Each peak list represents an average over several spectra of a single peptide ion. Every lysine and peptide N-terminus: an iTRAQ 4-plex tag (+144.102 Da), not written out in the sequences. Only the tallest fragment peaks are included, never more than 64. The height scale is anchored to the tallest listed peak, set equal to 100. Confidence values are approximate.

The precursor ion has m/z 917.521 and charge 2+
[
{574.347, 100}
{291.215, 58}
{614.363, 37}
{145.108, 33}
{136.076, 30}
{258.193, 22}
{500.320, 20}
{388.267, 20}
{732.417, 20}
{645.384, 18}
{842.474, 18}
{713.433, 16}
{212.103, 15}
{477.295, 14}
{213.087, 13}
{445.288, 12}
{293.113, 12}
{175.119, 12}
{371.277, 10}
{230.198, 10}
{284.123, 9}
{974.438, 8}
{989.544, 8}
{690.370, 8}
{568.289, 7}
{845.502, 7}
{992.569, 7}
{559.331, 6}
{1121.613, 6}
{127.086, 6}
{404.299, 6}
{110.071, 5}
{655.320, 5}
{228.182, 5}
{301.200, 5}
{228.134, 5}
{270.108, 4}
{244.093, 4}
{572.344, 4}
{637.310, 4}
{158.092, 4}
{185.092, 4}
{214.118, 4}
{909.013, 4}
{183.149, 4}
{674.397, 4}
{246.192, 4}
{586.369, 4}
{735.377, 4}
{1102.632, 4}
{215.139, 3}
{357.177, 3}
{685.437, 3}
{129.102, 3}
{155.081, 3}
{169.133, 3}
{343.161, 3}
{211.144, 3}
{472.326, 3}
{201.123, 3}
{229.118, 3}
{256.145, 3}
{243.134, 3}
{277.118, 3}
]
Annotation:
| m/z | ion |
|---|---|
| 291.215 | y1 |
| 477.295 | y2 |
| 574.347 | y3 |
| 645.384 | y4 |
| 732.417 | y5 |
| 845.502 | y6 |
| 992.569 | y7 |
| 1121.613 | y8 |
| 258.193 | b1 |
| 371.277 | b2 |
| 500.320 | b3 |
| 614.363 | b4 |
| 713.433 | b5 |
| 842.474 | b6 |
| 989.544 | b7 |
| 1102.632 | b8 |
| 230.198 | a1 |
| 472.326 | a3 |
| 586.369 | a4 |
| 685.437 | a5 |
| 909.013 | prec-NH3²⁺ |
| 201.123 | IS internal |
| 214.118 | NV internal |
| 215.139 | IE-CO internal |
| 229.118 | VE internal |
| 243.134 | IE internal |
| 244.093 | EN internal |
| 277.118 | EF internal |
| 343.161 | ENV internal |
| 357.177 | IEN internal |
| 145.108 | cleaved tag |
Matches:
#1 IIENVEFISAPWK [99%]
Calculated monoisotopic mass: 1833.0280 Da
Bonds covered: 12 of 12

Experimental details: Organism of origin: Plasmodium falciparum. Peptide fragmentation: HCD.